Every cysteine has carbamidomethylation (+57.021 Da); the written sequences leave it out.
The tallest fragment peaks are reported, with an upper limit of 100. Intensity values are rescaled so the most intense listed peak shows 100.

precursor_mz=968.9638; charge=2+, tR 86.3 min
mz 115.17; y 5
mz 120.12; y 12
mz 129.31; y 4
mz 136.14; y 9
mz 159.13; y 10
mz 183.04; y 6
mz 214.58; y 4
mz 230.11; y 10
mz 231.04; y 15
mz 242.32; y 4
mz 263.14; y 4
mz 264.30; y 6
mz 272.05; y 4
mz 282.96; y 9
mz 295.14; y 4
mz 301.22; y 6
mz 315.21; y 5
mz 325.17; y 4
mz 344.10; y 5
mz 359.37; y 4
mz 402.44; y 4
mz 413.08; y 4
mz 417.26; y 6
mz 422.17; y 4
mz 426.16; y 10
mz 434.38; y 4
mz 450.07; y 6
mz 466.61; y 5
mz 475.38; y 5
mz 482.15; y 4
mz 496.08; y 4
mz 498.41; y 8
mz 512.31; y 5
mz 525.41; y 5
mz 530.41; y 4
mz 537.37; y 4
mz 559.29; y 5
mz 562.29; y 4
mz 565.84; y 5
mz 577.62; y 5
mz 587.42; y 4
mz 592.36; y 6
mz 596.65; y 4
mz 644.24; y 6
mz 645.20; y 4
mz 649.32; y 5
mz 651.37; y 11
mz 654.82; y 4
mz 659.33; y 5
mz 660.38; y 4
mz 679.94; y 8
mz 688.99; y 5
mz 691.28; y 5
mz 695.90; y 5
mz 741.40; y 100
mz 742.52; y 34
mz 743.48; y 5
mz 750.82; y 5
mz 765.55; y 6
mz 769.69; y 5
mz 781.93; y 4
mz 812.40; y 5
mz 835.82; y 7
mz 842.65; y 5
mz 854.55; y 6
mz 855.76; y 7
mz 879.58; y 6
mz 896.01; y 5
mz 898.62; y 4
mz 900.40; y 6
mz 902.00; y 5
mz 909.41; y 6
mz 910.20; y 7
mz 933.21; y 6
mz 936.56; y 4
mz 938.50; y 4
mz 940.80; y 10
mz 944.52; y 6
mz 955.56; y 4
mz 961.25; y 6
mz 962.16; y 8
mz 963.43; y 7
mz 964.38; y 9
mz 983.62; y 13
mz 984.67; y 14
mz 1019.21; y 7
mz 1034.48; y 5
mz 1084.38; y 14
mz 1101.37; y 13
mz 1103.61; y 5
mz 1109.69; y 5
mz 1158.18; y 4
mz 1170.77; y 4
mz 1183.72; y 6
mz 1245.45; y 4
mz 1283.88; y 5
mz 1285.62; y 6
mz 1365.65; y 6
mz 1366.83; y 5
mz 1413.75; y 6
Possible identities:
#1 YFDVENWELPGGIQNR: confident, 99%
Modified residues: none
Elemental formula: C88H125N23O27
Theoretical neutral mass: 1935.9115 Da
Matched intensity: 31%
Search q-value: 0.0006
Peaks accounted for: 741.40 y7 | 742.52 y7+i | 983.62 y9 | 120.12 F immonium | 159.13 W immonium | 426.16 b3 | 282.96 a2 | 644.24 y6 | 417.26 y3 | 854.55 y8 | 525.41 b4 | 512.31 y4-H2O | 530.41 y4 | 587.42 y5

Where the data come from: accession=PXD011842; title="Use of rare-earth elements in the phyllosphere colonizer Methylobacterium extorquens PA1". Species of origin: Methylorubrum extorquens PA1. Digestion enzyme: trypsin. Run on Orbitrap Fusion, fragmented with HCD. The fragment scans are low resolution (about ±0.5 m/z).